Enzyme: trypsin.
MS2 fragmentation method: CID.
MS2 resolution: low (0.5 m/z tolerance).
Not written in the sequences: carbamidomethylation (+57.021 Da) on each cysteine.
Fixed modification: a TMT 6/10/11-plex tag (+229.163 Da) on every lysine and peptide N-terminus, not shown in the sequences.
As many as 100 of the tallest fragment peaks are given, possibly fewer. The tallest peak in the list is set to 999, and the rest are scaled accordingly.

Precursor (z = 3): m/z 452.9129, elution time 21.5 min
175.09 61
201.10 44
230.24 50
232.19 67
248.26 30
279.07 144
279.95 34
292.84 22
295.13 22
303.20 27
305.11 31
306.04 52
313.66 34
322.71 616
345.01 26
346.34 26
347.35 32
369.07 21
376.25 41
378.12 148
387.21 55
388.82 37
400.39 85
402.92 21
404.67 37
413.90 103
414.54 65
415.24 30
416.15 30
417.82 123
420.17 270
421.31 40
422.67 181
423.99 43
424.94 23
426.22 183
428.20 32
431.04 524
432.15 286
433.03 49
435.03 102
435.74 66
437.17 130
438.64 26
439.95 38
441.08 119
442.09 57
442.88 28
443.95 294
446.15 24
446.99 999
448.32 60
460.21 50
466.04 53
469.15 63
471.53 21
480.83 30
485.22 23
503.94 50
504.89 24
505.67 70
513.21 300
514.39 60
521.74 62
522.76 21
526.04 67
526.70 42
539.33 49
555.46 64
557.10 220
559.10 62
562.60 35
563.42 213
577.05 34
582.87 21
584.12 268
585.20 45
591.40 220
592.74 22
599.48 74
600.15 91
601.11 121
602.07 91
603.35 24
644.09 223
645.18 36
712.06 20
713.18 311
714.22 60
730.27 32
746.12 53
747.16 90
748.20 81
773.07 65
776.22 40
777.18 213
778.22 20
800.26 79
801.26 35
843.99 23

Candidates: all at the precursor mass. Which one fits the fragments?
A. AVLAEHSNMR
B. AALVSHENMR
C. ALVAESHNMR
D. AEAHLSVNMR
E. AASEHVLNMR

Best fit: C
Ion matches (b and y): 17 for A, 12 for B, 19 for C, 8 for D and 6 for E.

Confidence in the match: 99%
Peak identities: 306.04 y2 | 420.17 y3 | 557.10 y4 | 279.07 y4(2+) | 644.09 y5 | 322.71 y5(2+) | 773.07 y6 | 422.67 y7(2+) | 513.21 b3 | 584.12 b4 | 713.18 b5 | 800.26 b6 | 378.12 y6-H2O(2+) | 446.99 p-H2O(3+) | 421.31 y3 iso1 | 514.39 b3 iso1 | 585.20 b4 iso1 | 645.18 y5 iso1 | 714.22 b5 iso1 | 801.26 b6 iso1